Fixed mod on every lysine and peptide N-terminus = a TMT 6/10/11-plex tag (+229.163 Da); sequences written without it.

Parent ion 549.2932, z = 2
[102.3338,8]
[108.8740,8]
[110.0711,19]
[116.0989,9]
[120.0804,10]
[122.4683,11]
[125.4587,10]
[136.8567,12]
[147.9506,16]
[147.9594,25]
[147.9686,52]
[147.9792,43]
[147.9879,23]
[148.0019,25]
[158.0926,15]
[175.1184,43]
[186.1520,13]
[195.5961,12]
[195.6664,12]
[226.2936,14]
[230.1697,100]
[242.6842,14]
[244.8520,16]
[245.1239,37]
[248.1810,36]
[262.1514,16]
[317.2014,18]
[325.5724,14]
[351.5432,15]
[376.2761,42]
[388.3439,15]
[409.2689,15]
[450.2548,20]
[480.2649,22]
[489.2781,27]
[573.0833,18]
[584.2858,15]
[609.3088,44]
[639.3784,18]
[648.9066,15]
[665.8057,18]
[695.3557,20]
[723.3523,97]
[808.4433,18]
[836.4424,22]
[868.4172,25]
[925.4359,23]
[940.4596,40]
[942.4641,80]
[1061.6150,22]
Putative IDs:
  SYENLSR [0.98]
Modified residues: only the fixed ones | Chemical formula: C44[13C]4H77N12[15N]O16 | Monoisotopic mass: 1096.5716 Da | Cleavages seen: 6 of 6 | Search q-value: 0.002 | Protein's organism: Canis lupus
Peaks accounted for:
[102.3338,8] [?]
[108.8740,8] [?]
[110.0711,19] [?]
[116.0989,9] [?]
[120.0804,10] [?]
[122.4683,11] [?]
[125.4587,10] [?]
[136.8567,12] [?]
[147.9506,16] [?]
[147.9594,25] [?]
[147.9686,52] [?]
[147.9792,43] [?]
[147.9879,23] [?]
[148.0019,25] [?]
[158.0926,15] [y1-NH3]
[175.1184,43] [y1]
[186.1520,13] [?]
[195.5961,12] [?]
[195.6664,12] [?]
[226.2936,14] [?]
[230.1697,100] [tag ion]
[242.6842,14] [?]
[244.8520,16] [?]
[245.1239,37] [y2-NH3]
[248.1810,36] [?]
[262.1514,16] [y2]
[317.2014,18] [b1]
[325.5724,14] [?]
[351.5432,15] [?]
[376.2761,42] [?]
[388.3439,15] [?]
[409.2689,15] [?]
[450.2548,20] [?]
[480.2649,22] [b2]
[489.2781,27] [y4]
[573.0833,18] [?]
[584.2858,15] [?]
[609.3088,44] [b3]
[639.3784,18] [?]
[648.9066,15] [?]
[665.8057,18] [?]
[695.3557,20] [a4]
[723.3523,97] [b4]
[808.4433,18] [a5]
[836.4424,22] [b5]
[868.4172,25] [?]
[925.4359,23] [?]
[940.4596,40] [?]
[942.4641,80] [?]
[1061.6150,22] [?]

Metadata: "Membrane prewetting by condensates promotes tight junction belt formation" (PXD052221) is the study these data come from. The sample under study is from Canis lupus familiaris. Digestion was done with trypsin. The instrument in this experiment was Orbitrap Fusion Lumos.